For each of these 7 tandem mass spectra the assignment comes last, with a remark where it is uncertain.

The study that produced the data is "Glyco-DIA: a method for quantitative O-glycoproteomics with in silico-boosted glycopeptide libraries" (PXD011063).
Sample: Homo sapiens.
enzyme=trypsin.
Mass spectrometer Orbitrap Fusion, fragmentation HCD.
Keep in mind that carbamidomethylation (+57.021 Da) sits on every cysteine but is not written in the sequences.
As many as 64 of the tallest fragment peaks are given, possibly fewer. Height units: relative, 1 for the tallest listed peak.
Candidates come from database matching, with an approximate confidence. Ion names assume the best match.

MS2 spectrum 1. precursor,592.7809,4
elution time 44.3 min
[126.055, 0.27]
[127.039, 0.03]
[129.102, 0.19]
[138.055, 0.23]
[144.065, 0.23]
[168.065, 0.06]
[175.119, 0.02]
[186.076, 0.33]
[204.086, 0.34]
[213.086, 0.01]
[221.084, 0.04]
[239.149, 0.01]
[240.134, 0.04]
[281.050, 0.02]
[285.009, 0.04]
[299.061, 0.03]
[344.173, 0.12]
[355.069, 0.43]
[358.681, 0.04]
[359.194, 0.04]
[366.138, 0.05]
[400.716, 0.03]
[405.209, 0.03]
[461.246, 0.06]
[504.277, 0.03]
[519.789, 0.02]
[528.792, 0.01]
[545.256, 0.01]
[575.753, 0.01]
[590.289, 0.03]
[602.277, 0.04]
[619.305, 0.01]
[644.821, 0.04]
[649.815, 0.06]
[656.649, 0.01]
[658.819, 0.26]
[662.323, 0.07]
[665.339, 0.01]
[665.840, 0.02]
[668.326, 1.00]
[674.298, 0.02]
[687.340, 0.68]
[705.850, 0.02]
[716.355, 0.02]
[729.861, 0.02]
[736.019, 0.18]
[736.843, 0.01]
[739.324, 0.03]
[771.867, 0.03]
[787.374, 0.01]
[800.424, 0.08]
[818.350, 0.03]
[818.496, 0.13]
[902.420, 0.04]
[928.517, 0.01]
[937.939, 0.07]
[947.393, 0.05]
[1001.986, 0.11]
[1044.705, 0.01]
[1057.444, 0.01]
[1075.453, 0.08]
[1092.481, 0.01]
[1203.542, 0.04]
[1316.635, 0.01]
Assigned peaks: y1 +R 175.119, y4 +ATN 461.246, y5 +E 590.289, y6 +P 687.340, y6(2+) 344.173, y7 +I 800.424, y7(2+) 400.716, y8 +K 928.517, y9(2+) +Q 528.792, y12(2+) +GSE 665.339, y13(2+) +E 729.861, y14(2+) +D 787.374, y16(2+) +TE 902.420, y17(2+) +A 937.939, b5 545.256, b6 +E 674.298, b8 +GS 818.350, b9 +E 947.393, b10 +Q 1075.453, b11 +K 1203.542, b11(2+) 602.277, b12 +I 1316.635, b12(2+) 658.819, b14(2+) +PE 771.867, y9-H2O(2+) 519.789, b10-H2O 1057.444, b12-H2O(2+) 649.815, ox HexNAc fragment 138.055, ox HexNAc fragment 144.065, ox HexNAc-2H2O 168.065, ox HexNAc-H2O 186.076, ox HexNAc 204.086, ox HexHexNAc 366.138, Y0(3+) 668.326, Y1(3+) 736.019, Y0(2+) 1001.986
First choice: KATEDEGSEQKIPEATNR with O-linked sugar of composition HexNAc1Hex1 (+365.132 Da); the site is not settled
Match confidence: fairly confident, 90%
Measured neutral mass: 2367.094 Da

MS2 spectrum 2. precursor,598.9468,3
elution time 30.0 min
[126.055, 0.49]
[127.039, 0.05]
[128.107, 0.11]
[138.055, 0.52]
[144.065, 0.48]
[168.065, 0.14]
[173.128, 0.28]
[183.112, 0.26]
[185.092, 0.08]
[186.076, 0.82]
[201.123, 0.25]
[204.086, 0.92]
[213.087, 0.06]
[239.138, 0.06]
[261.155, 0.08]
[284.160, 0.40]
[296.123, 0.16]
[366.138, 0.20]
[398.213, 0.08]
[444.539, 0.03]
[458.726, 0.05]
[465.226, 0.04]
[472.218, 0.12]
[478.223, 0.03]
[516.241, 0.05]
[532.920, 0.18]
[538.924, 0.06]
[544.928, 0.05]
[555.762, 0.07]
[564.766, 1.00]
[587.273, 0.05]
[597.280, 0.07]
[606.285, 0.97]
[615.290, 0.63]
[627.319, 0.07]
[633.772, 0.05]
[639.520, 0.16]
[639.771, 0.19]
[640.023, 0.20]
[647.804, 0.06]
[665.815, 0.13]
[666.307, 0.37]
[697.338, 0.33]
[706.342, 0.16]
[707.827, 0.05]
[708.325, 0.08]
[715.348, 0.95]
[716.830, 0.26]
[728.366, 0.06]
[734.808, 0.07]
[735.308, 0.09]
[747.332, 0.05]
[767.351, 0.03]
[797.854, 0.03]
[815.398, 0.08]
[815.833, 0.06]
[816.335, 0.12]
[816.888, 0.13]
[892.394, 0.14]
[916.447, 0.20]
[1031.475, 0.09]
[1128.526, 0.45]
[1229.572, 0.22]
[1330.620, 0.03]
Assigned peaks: y2 +NK 261.155, y3 +H 398.213, y5 +TQ 627.319, y6 +T 728.366, y7 +S 815.398, y8 +T 916.447, y8(2+) 458.726, y9 +D 1031.475, y9(2+) 516.241, y10 +P 1128.526, y10(2+) 564.766, y11 +T 1229.572, y12 +T 1330.620, y12(2+) 665.815, b2 +VT 201.123, y10-H2O(2+) 555.762, y11-H2O(2+) 606.285, b2-H2O 183.112, b3-H2O 284.160, a2 173.128, ox HexNAc fragment 138.055, ox HexNAc fragment 144.065, ox HexNAc-2H2O 168.065, ox HexNAc-H2O 186.076, ox HexNAc 204.086, ox HexHexNAc 366.138, Y1(3+) 544.928, Y0(2+) 715.348, Y1(2+) 816.888, int. PD-CO 185.092, int. PD 213.087
First choice: VTTPDTSTTQHNK plus O-linked sugar of composition HexNAc1Hex1 (+365.132 Da), site not determined
Match confidence: fairly confident, 90%
Measured neutral mass: 1793.819 Da

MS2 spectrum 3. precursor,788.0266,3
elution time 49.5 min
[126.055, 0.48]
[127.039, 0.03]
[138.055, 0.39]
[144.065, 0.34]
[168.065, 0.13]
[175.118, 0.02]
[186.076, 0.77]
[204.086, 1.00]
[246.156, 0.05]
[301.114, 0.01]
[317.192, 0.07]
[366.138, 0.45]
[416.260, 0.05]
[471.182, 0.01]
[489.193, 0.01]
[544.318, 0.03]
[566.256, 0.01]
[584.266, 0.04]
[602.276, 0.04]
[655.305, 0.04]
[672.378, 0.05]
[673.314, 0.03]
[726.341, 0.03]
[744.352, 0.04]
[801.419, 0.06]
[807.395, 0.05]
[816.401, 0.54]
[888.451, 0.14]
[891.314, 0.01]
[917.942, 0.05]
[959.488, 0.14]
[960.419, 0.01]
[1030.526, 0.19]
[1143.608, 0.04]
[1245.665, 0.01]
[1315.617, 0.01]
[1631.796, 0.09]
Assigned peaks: y1 +R 175.118, y2 +A 246.156, y3 +A 317.192, y4 +V 416.260, y5 +Q 544.318, y6 +Q 672.378, y7 +E 801.419, y8 +S 888.451, y9 +A 959.488, y10 +A 1030.526, y11 +I 1143.608, b3 +GQD 301.114, b5 +ST 489.193, b6 +I 602.276, b7 +A 673.314, b8 +A 744.352, b10 +SE 960.419, b13 +QQV 1315.617, b5-H2O 471.182, b6-H2O 584.266, b7-H2O 655.305, b8-H2O 726.341, ox HexNAc fragment 138.055, ox HexNAc fragment 144.065, ox HexNAc-2H2O 168.065, ox HexNAc-H2O 186.076, ox HexNAc 204.086, ox HexHexNAc 366.138, Y0(2+) 816.401, Y1(2+) 917.942, Y0 1631.796
First choice: GQDSTIAASEQQVAAR and O-linked sugar of composition HexNAc2Hex2 (+730.264 Da), position not fixed by the fragments
Match confidence: fairly confident, 90%
Measured neutral mass: 2361.058 Da

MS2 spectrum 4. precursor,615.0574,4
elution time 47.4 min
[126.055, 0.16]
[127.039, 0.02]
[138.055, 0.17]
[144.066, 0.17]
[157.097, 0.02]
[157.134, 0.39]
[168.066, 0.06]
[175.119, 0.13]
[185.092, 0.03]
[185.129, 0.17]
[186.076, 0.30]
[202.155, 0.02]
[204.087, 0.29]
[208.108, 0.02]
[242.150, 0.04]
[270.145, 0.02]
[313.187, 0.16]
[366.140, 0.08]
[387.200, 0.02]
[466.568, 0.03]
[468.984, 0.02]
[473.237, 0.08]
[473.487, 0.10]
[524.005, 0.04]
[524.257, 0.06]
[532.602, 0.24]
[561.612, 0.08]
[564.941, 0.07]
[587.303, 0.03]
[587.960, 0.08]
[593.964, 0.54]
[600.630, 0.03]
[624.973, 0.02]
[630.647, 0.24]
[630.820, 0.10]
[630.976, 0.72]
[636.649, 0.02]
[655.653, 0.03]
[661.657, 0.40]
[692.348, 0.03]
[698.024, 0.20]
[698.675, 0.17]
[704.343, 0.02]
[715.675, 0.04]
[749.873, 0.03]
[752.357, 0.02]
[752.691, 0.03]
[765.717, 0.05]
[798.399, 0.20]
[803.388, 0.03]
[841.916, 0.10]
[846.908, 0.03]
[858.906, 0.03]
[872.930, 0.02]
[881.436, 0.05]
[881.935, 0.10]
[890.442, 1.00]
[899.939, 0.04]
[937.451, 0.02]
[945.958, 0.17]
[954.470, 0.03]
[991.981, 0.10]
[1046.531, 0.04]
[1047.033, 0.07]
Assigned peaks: nothing assigned
First choice: not identified
Measured neutral mass: 2456.200 Da

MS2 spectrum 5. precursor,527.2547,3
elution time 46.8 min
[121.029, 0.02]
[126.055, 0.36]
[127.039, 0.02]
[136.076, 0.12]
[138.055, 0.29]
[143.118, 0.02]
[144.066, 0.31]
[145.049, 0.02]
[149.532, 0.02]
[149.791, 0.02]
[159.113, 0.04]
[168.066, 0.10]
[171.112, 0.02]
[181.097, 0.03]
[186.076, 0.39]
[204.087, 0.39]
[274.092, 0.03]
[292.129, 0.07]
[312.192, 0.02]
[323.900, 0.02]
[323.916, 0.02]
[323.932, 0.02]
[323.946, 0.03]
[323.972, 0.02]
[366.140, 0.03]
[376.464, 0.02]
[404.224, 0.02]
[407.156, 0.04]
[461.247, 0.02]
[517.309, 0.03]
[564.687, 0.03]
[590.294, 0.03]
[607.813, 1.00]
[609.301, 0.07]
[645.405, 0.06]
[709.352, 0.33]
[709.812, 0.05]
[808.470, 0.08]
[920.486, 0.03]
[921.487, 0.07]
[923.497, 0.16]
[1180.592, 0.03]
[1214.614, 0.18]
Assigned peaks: y3 +TQR 404.224, y4 +I 517.309, y5 +K 645.405, y6 +Y 808.470, y7 +D 923.497, b2 +YQ 292.129, b3 +D 407.156, ox HexNAc fragment 138.055, ox HexNAc fragment 144.066, ox HexNAc-2H2O 168.066, ox HexNAc-H2O 186.076, ox HexNAc 204.087, ox HexHexNAc 366.140, Y0(2+) 607.813, Y1(2+) 709.352, Y0 1214.614, Y immonium 136.076
First choice: YQDYKIT[Glycan:O-HexNAc1Hex1]QR
Match confidence: fairly confident, 90%
Mods: O-linked sugar of composition HexNAc1Hex1 on T7 | Explained intensity: 77% | Source protein: Plasma kallikrein (KLKB1, P03952) | Measured neutral mass: 1578.742 Da | Order not fixed by the main ion series: Y1-Q2, T7-R9

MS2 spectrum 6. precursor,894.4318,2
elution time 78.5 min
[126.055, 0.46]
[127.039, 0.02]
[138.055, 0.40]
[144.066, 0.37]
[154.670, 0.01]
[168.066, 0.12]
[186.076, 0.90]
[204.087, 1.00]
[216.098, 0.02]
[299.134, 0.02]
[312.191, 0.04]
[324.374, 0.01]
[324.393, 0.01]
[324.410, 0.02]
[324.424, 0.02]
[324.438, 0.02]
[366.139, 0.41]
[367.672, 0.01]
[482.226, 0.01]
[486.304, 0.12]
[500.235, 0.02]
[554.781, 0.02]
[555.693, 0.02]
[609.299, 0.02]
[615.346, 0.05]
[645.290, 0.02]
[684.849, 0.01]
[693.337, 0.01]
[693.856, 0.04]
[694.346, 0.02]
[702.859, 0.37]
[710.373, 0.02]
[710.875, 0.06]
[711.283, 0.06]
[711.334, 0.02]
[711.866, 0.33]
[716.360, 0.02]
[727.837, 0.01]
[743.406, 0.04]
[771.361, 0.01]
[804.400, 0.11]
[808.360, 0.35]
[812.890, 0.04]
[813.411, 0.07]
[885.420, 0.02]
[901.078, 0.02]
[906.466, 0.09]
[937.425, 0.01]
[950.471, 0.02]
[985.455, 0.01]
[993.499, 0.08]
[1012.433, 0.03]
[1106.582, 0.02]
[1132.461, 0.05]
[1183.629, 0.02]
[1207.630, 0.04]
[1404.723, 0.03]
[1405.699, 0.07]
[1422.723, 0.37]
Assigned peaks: y4 486.304, y5 +E 615.346, y6 +Q 743.406, y7 +Y 906.466, y8 +S 993.499, y9 +L 1106.582, y10 +T 1207.630, b2 +QS 216.098, b8 937.425, b3-H2O 299.134, b5-NH3 500.235, ox HexNAc fragment 138.055, ox HexNAc fragment 144.066, ox HexNAc-2H2O 168.066, ox HexNAc-H2O 186.076, ox HexNAc 204.087, ox HexHexNAc 366.139, Y0(2+) 711.866, Y1(2+) 813.411, Y0 1422.723
First choice: QSTLSYQEPLRT with O-linked sugar of composition HexNAc1Hex1 (+365.132 Da) (unlocalised)
Match confidence: fairly confident, 90%
Measured neutral mass: 1786.849 Da

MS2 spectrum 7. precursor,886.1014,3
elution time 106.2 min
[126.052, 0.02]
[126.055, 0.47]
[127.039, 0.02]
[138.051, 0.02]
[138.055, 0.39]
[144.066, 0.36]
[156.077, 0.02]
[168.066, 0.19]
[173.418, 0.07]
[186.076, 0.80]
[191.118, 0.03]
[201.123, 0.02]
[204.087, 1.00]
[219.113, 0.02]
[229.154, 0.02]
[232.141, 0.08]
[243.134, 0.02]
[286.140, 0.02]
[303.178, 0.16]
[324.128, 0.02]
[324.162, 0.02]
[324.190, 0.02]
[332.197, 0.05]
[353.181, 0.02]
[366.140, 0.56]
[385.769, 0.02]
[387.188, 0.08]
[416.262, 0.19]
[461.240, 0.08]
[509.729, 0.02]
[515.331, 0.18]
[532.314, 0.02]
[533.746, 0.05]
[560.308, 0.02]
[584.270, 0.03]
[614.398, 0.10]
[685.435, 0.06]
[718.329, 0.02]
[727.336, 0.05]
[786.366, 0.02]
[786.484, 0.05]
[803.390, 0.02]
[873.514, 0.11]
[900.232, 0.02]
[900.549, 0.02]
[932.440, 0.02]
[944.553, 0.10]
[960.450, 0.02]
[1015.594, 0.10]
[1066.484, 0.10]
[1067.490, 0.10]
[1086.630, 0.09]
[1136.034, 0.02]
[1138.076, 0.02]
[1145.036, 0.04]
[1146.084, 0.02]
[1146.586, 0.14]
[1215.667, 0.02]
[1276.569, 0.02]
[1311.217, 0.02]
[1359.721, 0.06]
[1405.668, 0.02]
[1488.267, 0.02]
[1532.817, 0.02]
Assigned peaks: y2 +GR 232.141, y3 +A 303.178, y4 +I 416.262, y5 +V 515.331, y6 +V 614.398, y7 +A 685.435, y8 +T 786.484, y9 +S 873.514, y10 +A 944.553, y11 +A 1015.594, y12 +A 1086.630, y13 +E 1215.667, y15 +GS 1359.721, b2 +AF 219.113, b3 +L 332.197, b4 +E 461.240, b5 +V 560.308, b7 +NE 803.390, b8 +E 932.440, b12 1276.569, b7-NH3 786.366, a2 191.118, a5 532.314, ox HexNAc fragment 138.055, ox HexNAc fragment 144.066, ox HexNAc-2H2O 168.066, ox HexNAc-H2O 186.076, ox HexNAc 204.087, ox HexHexNAc 366.140, Y0(2+) 1146.084, int. LE 243.134
First choice: AFLEVNEEGSEAAASTAVVIAGR, carrying O-linked sugar of composition HexNAc1Hex1 (+365.132 Da) at an undetermined site
Match confidence: fairly confident, 90%
Measured neutral mass: 2655.282 Da